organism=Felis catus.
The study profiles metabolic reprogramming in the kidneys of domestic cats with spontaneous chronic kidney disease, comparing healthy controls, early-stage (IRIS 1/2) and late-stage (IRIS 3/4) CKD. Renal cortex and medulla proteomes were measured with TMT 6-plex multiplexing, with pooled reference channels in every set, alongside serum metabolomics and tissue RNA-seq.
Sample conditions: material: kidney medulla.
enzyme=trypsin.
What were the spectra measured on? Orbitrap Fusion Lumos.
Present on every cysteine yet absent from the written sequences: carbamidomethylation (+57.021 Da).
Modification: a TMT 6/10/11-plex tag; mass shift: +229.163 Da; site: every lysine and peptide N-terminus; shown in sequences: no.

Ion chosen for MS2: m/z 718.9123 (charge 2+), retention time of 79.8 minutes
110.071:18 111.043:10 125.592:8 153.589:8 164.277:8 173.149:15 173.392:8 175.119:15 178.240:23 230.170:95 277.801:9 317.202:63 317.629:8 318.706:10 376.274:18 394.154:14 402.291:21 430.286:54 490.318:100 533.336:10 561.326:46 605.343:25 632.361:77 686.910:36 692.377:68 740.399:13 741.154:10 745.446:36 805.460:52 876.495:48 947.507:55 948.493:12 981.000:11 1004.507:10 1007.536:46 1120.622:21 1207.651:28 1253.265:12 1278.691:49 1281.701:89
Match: SIMALSDGGK (confident)
Mods: only the fixed ones
Theoretical neutral mass: 1435.8110 Da
Error: -0.7 ppm
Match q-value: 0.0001
Species: Felis catus
Neutral mass: 1435.810 Da
Order not shown by the fragments: none
Explained peaks: 230.170 intact tag, 317.202 b1, 376.274 y1, 402.291 a2, 430.286 b2, 490.318 y3, 533.336 a3, 561.326 b3, 605.343 y4, 632.361 b4, 692.377 y5, 745.446 b5, 805.460 y6, 876.495 y7, 947.507 b7, 1007.536 y8, 1120.622 y9